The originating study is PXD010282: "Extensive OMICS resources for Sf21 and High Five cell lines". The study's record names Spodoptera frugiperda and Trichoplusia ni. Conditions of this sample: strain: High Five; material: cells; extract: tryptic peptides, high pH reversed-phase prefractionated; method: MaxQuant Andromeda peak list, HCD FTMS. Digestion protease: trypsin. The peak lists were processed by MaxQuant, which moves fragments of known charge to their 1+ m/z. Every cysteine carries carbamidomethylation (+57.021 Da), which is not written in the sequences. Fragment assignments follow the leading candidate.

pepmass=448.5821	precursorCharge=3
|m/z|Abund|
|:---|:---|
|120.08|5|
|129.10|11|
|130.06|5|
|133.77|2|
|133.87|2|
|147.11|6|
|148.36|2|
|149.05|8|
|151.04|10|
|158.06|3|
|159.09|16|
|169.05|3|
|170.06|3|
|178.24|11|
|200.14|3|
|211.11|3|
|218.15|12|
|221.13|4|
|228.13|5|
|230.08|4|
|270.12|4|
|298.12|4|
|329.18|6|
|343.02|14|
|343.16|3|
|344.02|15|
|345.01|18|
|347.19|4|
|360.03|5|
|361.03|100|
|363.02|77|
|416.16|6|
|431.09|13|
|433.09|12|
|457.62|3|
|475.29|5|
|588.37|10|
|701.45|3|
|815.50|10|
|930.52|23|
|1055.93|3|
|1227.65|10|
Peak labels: 147.11 -> y1 +K; 218.15 -> y2 +A; 347.19 -> y3 +E; 475.29 -> y4 +K; 588.37 -> y5 +L; 701.45 -> y6 +I; 815.50 -> y7 +N; 930.52 -> y8 +D; 228.13 -> b2 +VQ; 129.10 -> y1-H2O; 329.18 -> y3-H2O; 1227.65 -> y10-NH3; 211.11 -> b2-NH3; 200.14 -> a2; 343.16 -> int(DNI); 416.16 -> int(WDN); 159.09 -> immonium W
Proposed sequence: VQWDNILKEAK
Confidence: confident, 99%
Modifications: none
Monoisotopic mass: 1342.7245 Da
Cleavages seen: 9 of 10
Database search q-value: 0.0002
Protein: Ice-structuring glycoprotein-like isoform X1 (LOC113507722, A0A7E5WZZ1)
Protein positions: 41-51
Organism: Trichoplusia ni
Precursor neutral mass: 1342.724 Da